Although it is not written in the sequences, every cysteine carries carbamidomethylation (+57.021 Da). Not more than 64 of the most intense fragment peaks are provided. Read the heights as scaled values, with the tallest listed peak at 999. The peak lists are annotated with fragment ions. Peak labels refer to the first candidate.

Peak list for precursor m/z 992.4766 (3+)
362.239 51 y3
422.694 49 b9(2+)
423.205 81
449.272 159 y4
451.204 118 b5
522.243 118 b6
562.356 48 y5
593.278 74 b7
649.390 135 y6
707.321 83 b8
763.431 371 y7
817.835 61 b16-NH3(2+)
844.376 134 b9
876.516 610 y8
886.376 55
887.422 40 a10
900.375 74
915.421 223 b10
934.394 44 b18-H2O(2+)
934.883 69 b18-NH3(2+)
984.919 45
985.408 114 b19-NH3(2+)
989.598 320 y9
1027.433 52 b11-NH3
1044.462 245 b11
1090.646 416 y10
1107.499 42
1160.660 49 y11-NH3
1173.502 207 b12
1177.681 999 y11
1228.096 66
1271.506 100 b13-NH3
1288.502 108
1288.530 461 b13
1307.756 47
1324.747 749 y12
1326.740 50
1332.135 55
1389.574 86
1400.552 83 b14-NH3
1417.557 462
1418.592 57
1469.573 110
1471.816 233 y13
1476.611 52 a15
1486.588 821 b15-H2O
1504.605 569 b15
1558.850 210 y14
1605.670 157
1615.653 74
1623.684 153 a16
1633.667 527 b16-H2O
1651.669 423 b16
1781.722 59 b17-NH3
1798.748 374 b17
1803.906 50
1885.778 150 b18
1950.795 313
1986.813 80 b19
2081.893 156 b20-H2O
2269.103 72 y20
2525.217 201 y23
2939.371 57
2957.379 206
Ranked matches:
#1 GAANHAANHAEEDESFFSTILNSLSSKK, probability 99%
Matched intensity: 82%
Cleavages seen: 21 of 27
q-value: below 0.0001
Protein match: DUF7721 domain-containing protein (SMACR_00186, A0A8S9A4J2)
Position in protein: 77-104
Organism: Sordaria macrospora
Observed mass: 2974.408 Da
Residues the ladder does not order: G1-H5, S26-K28

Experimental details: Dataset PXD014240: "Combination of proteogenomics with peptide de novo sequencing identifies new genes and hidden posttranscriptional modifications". The biological material was derived from Sordaria macrospora. Experimental condition: strain: R19027 (wild type); genotype: wild type; genome: PRJNA391581; material: mycelium; time: 7 days; medium: BMM liquid medium; method: trypsin digestion, pH 8. The peptides come from proteins digested with trypsin.